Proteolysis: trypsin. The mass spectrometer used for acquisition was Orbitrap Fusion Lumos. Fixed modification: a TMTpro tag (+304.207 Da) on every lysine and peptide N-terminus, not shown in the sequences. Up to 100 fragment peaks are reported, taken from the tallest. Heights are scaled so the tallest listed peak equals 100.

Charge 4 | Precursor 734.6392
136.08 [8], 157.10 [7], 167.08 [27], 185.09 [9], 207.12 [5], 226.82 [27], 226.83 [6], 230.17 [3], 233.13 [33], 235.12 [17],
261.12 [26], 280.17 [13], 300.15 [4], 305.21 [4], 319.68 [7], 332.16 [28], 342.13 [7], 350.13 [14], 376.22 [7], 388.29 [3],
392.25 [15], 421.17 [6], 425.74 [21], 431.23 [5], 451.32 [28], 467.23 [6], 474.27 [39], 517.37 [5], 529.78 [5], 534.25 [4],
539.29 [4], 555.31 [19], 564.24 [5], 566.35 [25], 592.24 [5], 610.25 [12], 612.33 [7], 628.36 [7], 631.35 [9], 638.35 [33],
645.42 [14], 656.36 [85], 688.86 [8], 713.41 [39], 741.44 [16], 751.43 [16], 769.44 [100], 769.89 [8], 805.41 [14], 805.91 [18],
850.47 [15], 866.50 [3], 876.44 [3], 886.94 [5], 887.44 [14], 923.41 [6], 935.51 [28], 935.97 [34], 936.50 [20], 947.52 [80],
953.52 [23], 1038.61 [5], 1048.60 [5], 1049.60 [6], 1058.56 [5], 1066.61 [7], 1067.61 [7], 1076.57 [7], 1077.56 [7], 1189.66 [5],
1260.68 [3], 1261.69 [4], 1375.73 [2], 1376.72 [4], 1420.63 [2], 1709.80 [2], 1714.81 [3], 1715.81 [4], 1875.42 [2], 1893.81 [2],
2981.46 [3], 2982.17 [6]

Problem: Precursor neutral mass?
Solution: 2934.528 Da = 4 × (m/z − 1.00728).

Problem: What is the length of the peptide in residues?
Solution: 20 residues long.

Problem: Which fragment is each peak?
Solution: 136.08 imm(Y) | 157.10 int(PS-CO) | 167.08 int(PS-H2O) | 185.09 int(PS) | 207.12 int(PH-CO) | 233.13 int(PY-CO) | 235.12 int(PH) | 261.12 int(PY) | 300.15 int(DAL) | 305.21 tag ion | 332.16 int(PYA) | 350.13 int(AYD) | 392.25 b1 | 421.17 int(AYDA) | 425.74 y4++ | 451.32 y1 | 474.27 y5++ | 529.78 y6-H2O++ | 555.31 b2 | 566.35 y2 | 610.25 int(PYAYD) | 628.36 a3 | 638.35 b3-H2O | 656.36 b3 | 713.41 y3 | 741.44 a4 | 751.43 b4-H2O | 769.44 b4 | 769.89 y10++ | 805.41 y11++ | 805.91 y11++ 13C | 850.47 y4 | 866.50 b5 | 886.94 y12++ | 935.51 b6-H2O | 947.52 y5 | 953.52 b6 | 1038.61 a7 | 1048.60 b7-H2O | 1049.60 b7-H2O 13C | 1058.56 y6-H2O | 1066.61 b7 | 1067.61 b7 13C | 1076.57 y6 | 1077.56 y6 13C | 1189.66 y7 | 1260.68 y8 | 1261.69 y8 13C | 1375.73 y9 | 1376.72 y9 13C

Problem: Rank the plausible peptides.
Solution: SYTLPSLPYAYDALEPHFDK - 0.99

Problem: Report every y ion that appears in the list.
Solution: y1, y2, y3, y4, y5, y6, y7, y8, y9, y10, y11 and y12.